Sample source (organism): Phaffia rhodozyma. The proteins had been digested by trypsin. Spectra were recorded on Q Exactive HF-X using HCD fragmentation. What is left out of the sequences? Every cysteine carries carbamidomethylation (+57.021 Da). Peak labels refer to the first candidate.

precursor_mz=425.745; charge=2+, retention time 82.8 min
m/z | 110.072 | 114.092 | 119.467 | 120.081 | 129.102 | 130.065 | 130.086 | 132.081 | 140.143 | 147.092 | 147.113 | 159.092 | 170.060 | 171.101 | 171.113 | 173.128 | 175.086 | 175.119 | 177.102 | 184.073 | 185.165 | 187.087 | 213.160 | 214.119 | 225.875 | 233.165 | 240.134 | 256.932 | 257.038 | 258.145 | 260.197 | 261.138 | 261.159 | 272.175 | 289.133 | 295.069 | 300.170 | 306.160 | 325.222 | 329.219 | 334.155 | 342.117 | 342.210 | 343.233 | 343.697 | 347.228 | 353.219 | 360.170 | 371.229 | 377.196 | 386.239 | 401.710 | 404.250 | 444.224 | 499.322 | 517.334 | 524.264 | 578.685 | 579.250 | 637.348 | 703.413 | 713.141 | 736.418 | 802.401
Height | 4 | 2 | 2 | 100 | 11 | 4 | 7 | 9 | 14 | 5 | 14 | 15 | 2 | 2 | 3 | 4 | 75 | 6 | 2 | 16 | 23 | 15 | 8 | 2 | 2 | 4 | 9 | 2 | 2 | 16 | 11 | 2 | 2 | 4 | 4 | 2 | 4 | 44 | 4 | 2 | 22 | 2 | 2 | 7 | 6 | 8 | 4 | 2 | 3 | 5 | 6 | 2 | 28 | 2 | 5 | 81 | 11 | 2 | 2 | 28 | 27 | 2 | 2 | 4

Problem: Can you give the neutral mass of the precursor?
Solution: 849.475 Da; that is (m/z − 1.00728) times 2.

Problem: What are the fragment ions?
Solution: 147.113 y1 +K | 260.197 y2 +L | 347.228 y3 +S | 404.250 y4 +G | 517.334 y5 +L | 703.413 y6 +W | 334.155 b2 +FW | 129.102 y1-H2O | 130.086 y1-NH3 | 329.219 y3-H2O | 386.239 y4-H2O | 499.322 y5-H2O | 343.697 y6-NH3++ | 306.160 a2 | 171.113 internal LG | 240.134 internal LGS-H2O | 258.145 internal LGS | 272.175 internal WL-CO | 300.170 internal WL | 371.229 internal LGSL | 444.224 internal WLGS | 120.081 F immonium | 159.092 W immonium

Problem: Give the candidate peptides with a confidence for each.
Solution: FWLGSLK [0.99]

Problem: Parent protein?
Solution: Ribosomal protein S36, mitochondrial (A0A0F7SNZ4), residues 93 to 99.

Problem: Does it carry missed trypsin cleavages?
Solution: Zero.